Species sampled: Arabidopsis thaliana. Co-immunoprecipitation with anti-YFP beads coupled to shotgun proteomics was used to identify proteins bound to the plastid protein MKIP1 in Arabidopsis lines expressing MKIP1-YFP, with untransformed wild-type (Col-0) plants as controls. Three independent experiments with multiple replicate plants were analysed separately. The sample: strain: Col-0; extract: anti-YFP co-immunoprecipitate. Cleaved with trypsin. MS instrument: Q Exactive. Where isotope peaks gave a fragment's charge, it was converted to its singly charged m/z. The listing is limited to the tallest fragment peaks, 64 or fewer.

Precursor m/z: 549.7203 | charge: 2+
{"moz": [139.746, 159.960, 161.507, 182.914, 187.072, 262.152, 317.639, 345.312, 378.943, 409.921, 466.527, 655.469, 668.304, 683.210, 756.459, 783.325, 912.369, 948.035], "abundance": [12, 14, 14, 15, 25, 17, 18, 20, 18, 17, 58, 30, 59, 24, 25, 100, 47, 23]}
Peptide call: GEEDENYSR
Assignment confidence: 99%
Lower-ranked matches: none
Calculated monoisotopic mass: 1097.4261 Da | Mass error: -0.1 ppm | Explained intensity: 46% | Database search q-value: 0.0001
Peak assignments: {"262.15": "y2", "668.30": "y5", "783.33": "y6", "912.37": "y7", "187.07": "b2"}